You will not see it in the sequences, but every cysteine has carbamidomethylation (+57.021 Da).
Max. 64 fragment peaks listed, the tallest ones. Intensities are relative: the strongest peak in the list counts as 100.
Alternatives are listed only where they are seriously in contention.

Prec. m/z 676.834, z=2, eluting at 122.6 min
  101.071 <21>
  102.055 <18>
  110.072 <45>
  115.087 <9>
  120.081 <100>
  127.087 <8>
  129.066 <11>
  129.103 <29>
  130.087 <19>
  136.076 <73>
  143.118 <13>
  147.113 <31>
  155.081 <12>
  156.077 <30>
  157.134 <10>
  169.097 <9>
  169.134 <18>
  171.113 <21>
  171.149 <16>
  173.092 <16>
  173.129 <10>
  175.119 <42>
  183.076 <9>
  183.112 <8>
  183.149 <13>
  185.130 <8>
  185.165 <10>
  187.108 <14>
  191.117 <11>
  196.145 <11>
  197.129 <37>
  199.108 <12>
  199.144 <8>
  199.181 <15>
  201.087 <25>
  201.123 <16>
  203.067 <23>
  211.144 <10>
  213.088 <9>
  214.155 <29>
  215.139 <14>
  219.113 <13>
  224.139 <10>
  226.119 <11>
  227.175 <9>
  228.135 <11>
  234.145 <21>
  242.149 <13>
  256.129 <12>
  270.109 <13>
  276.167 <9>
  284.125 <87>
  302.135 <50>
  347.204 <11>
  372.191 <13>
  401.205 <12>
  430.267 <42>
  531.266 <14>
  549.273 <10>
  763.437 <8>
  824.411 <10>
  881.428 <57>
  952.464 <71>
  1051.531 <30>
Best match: DSVVAGFQW[+15.9949]ATR (prob. 0.90)
Modifications: oxidation on W9
Calculated monoisotopic mass: 1351.6521 Da
Explained intensity: 40%
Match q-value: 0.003
Protein: Elongation factor 2 (eef-2, P29691)
Order not shown by the fragments: D1-S2, F7-Q8
Fragment matches: 175.119 y1; 276.167 y2; 347.204 y3; 549.273 y4; 824.411 y6; 881.428 y7; 952.464 y8; 1051.531 y9; 203.067 b2; 302.135 b3; 401.205 b4; 531.266 y4-H2O; 284.125 b3-H2O; 228.135 internal VAG; 101.071 immonium Q; 120.081 immonium F

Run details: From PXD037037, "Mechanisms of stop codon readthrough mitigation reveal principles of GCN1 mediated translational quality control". Species in the dataset: Caenorhabditis elegans and Homo sapiens. Protein digestion was performed with trypsin. Fragment spectra were generated by HCD and measured on Q Exactive HF.